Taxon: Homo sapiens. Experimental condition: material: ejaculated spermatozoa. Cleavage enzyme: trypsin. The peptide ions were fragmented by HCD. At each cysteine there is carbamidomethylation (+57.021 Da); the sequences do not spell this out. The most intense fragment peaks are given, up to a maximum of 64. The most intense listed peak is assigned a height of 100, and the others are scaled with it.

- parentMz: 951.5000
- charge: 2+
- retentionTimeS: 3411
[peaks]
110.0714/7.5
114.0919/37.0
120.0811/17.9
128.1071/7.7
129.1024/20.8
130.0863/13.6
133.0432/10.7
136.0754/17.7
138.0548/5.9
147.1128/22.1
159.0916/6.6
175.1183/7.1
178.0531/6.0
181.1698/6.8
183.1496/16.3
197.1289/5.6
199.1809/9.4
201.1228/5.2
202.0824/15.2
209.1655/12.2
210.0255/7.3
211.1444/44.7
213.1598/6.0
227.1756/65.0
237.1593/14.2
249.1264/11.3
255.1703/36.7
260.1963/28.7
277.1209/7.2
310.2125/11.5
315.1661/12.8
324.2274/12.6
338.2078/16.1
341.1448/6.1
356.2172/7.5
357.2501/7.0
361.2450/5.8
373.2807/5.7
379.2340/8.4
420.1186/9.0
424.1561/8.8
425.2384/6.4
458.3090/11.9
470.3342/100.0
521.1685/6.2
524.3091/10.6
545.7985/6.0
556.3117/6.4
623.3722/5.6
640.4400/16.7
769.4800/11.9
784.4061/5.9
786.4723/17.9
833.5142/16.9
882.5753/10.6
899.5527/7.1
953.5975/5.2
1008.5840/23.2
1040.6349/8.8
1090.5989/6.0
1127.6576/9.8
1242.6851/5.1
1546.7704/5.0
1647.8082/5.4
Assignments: {"147.11": "y1", "260.20": "y2", "373.28": "y3", "470.33": "y4", "640.44": "y6", "769.48": "y7", "882.58": "y8", "953.60": "y9", "1040.63": "y10", "1127.66": "y11", "1242.69": "y12", "1546.77": "y15", "1647.81": "y16", "255.17": "b2", "356.22": "b3", "129.10": "y1-H2O", "130.09": "y1-NH3", "237.16": "b2-H2O", "338.21": "b3-H2O", "425.24": "b4-H2O", "114.09": "a1", "227.18": "a2", "183.15": "int. LP-CO", "211.14": "int. LP", "324.23": "int. LPL", "420.12": "int. SGCD", "133.04": "Imm-C(cam)"}
Hits: {"(ac)-VLTSGCDSSALEGLPLIK": "99%"}
PTMs: acetylation on the N-terminus | Chemical formula: C82H140N20O29S | Theoretical neutral mass: 1900.9816 Da | Precursor error: +2.0 ppm | Bonds covered: 13 of 17 | From protein: Copper homeostasis protein cutC homolog (CUTC, Q9NTM9) | Protein positions: 169-186 | Neutral mass: 1900.985 Da